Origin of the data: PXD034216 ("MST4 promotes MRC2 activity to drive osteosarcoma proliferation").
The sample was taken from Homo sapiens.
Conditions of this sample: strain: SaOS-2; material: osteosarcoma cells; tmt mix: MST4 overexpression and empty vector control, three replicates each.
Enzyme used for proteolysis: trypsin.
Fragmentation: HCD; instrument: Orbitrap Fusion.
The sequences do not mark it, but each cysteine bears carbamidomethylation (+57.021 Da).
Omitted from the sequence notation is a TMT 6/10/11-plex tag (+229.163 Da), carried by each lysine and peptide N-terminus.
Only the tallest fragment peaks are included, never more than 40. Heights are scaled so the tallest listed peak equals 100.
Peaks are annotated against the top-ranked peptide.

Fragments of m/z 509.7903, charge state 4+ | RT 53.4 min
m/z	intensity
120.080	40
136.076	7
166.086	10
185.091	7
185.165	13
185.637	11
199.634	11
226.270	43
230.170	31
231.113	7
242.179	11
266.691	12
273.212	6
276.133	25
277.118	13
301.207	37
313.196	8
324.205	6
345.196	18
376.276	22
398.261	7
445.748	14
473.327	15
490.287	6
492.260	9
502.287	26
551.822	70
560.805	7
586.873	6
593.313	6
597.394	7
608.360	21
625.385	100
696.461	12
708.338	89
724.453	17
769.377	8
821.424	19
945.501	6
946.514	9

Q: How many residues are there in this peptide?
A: The peptide has 13 residues.

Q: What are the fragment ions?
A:
- b4, 708.338
- y7^2, 551.822
- F immonium, 120.080
- tag ion, 230.170
- y6^2, 502.287
- y1, 376.276
- y8^2, 608.360
- b5, 821.424
- b1, 345.196
- y5^2, 445.748
- y2^2, 266.691
- b2, 492.260
- b3, 593.313
- y3^2, 324.205

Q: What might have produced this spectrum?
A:
1. DFTDLIVINEDRK (confidence 99%)

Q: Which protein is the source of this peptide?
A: Ribosome production factor 1 (RPF1, Q9H9Y2), residues 191 to 203.

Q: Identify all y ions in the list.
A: y1, y2, y3, y5, y6, y7 and y8.

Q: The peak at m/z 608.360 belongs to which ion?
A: Peak at m/z 608.360, assigned y8^2: the last 8 residues (IVINEDRK), charge 2+.

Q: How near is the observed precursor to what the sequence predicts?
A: m/z calculated: 509.7912. Resulting error: -1.7 ppm.